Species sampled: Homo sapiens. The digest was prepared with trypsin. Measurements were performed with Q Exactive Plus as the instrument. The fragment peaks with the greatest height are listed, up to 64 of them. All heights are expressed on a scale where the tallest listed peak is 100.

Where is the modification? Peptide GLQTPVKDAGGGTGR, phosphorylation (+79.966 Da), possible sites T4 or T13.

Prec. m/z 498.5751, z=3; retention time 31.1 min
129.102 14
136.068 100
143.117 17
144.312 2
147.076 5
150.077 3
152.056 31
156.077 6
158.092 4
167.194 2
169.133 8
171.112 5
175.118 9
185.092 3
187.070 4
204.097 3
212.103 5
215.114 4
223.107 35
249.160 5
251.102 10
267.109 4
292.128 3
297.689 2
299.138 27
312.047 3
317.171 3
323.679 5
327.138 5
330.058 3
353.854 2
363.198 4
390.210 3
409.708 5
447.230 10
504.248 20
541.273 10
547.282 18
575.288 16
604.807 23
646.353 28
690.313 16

The modified residue is T4: GLQT[+79.9663]PVKDAGGGTGR. For y6 at 504.248, y7 at 575.288 and y8 at 690.313, T4 gives a match and placement on T13 gives none.

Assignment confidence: 99%
Labelled peaks: 143.12 [a2], 158.09 [y1-NH3], 171.11 [b2], 175.12 [y1], 215.11 [y2-NH3], 390.21 [y4], 409.71 [y9²⁺], 447.23 [y5], 504.25 [y6], 575.29 [y7], 690.31 [y8]